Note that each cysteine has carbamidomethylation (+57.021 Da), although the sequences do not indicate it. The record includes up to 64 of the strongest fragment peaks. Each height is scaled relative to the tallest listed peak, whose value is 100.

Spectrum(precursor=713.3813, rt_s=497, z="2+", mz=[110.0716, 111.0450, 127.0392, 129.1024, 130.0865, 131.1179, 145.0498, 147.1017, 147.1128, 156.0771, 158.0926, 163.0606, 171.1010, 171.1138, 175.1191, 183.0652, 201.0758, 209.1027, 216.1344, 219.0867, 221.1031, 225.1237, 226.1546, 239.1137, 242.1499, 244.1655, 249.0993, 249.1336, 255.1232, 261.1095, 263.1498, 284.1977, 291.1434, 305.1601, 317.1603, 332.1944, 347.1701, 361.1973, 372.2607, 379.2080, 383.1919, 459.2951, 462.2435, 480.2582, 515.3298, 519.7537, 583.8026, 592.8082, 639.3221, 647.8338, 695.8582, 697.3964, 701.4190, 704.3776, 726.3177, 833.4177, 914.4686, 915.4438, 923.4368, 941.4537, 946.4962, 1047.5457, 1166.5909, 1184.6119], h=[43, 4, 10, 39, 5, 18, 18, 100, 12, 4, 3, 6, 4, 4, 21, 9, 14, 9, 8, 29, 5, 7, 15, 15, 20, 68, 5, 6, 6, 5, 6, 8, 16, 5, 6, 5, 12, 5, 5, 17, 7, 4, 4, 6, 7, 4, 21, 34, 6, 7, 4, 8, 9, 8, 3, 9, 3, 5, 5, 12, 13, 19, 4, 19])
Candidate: IQHTLNEMSKPK
P(correct): 99%
Also possible: none found
Modified residues: none | Formula: C61H104N18O19S | Intensity explained: 50% | Bond coverage: 8 of 11 | Protein: IQ motif and ubiquitin-like domain-containing protein (CHLRE_12g502000v5, A0A2K3D359) | Position in protein: 530-541 | Residues the ladder does not order: I1-Q2, N6-M8
Peak assignments: Imm-H 110.07 | y1-H2O 129.10 | y1-NH3 130.09 | y1 147.11 | int(SK) 216.13 | int(HT-H2O) 221.10 | b2-NH3 225.12 | y2-H2O 226.15 | int(HT) 239.11 | b2 242.15 | y2 244.17 | b3-H2O 361.20 | y3 372.26 | b3 379.21 | y4 459.30 | b4-H2O 462.24 | b4 480.26 | y10-H2O^2+ 583.80 | y10^2+ 592.81 | y11-H2O^2+ 647.83 | p-H2O^2+ 704.38 | y7 833.42 | y8 946.50 | y9 1047.55 | y10-H2O 1166.59 | y10 1184.61

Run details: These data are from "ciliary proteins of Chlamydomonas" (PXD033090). Species sampled: Chlamydomonas reinhardtii. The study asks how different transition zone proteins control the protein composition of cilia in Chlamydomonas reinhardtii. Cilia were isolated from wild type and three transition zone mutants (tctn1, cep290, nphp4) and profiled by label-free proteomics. Conditions of this sample: strain: 21gr (CC-1690, mt+); genotype: wild type; material: cilia. Enzyme used for proteolysis: trypsin. The measurements used Q Exactive HF as the mass spectrometer and HCD for fragmentation.